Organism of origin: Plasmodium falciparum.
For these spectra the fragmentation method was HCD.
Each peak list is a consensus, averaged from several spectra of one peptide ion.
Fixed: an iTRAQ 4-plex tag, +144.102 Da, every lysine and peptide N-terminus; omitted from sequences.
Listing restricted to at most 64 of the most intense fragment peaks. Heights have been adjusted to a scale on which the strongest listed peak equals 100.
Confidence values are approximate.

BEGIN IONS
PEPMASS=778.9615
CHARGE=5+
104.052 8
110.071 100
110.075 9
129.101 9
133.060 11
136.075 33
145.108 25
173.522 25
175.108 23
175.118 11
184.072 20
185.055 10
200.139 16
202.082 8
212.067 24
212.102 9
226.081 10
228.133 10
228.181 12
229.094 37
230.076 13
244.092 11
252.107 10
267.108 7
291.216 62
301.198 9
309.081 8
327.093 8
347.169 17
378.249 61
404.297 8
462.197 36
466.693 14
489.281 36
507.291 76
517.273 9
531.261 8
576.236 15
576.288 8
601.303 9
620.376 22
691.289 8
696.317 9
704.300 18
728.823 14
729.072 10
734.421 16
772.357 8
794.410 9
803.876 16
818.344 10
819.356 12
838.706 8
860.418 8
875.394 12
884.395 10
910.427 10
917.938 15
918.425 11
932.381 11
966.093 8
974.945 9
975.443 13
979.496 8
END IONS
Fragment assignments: 110.071 Imm-H, 507.291 y3, 291.216 y1, 378.249 y2, 229.094 internal NN, 489.281 y3-18, 462.197 b3, 145.108 intact tag, 620.376 y4, 704.300 b5, 347.169 b2, 803.876 b12^2+, 200.139 internal NI-28, 734.421 y5, 576.236 b4, 917.938 b14^2+, 975.443 b15^2+ 13C, 230.076 internal DN, 918.425 b14^2+ 13C, 244.092 internal NE, 932.381 b7, 884.395 b21^3+, 818.344 b6, 226.081 internal NE-18, 228.133 internal NI, 252.107 internal NH, 974.945 b15^2+, 202.082 internal DN-28, 104.052 Imm-M, 838.706 b20^3+, 860.418 b13^2+, 979.496 y7, 267.108 internal EH
Interpretation: SDDNQNNMVGKDIDNHQGNEHFNMNNIESK (confident)
Mods: only the fixed ones
Chemical formula: C150[13C]9H248N49[15N]3O58S2
Calculated mass: 3889.7709 Da
Backbone bonds with an ion: 18 of 29
Residues whose order the peaks leave open: S1-D2, M8-D12, H16-E20, F22-N23, M24-N25